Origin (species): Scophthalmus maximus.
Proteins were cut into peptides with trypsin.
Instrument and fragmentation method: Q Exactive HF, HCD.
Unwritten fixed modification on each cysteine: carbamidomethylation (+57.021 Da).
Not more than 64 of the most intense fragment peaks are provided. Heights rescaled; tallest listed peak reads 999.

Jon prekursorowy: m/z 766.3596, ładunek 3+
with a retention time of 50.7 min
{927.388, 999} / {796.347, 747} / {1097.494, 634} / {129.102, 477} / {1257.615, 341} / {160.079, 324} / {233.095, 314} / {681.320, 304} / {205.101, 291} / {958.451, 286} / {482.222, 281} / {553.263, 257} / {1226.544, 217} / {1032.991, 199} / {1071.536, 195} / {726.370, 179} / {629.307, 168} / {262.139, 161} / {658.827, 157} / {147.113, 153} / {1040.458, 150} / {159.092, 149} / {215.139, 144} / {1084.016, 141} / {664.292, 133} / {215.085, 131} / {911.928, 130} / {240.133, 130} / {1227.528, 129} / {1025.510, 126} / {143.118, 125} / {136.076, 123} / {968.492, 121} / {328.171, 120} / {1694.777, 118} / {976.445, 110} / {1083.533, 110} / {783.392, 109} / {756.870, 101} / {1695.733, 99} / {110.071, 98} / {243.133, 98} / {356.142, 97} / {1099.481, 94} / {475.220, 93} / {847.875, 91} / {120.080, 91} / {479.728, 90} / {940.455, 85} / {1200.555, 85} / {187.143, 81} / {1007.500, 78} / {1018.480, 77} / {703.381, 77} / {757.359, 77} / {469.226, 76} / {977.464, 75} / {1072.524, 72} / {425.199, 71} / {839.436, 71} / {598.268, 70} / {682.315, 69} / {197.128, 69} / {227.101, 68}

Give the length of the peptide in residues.
It contains 20 residues.

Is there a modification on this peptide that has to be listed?
No modification to report.

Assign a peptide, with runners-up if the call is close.
MTIEKPEELEGLMDQAGYDK, probability 0.99

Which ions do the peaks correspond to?
y1-H2O at 129.102, imm(Y) at 136.076, y1 at 147.113, internal TI-CO at 187.143, internal TI-H2O at 197.128, a2 at 205.101, b2-H2O at 215.085, internal TI at 215.139, internal PE at 227.101, b2 at 233.095, internal IE at 243.133, y2 at 262.139, b3-H2O at 328.171, internal PEE at 356.142, y3 at 425.199, internal PEEL at 469.226, b4 at 475.220, b8²⁺ at 479.728, y4 at 482.222, y5 at 553.263, internal PEELE at 598.268, b11²⁺ at 629.307, y6-NH3 at 664.292, y6 at 681.320, y7 at 796.347, y15²⁺ at 847.875, y16²⁺ at 911.928, y8 at 927.388, b8-H2O at 940.455, b8 at 958.451, y17²⁺ at 976.445, b18²⁺ at 1018.480, y18²⁺ at 1032.991, y9 at 1040.458, b9 at 1071.536, y19²⁺ at 1083.533, y10 at 1097.494, y11 at 1226.544, b11 at 1257.615, y15 at 1694.777

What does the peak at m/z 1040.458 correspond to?
m/z: 1040.458 | Ion: y9 | Description: the last 9 residues (LMDQAGYDK), charge 1+

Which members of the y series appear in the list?
y1, y2, y3, y4, y5, y6, y7, y8, y9, y10, y11, y15, y16, y17, y18 and y19.

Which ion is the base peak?
It is y8 at m/z 927.388: the last 8 residues (MDQAGYDK), charge 1+.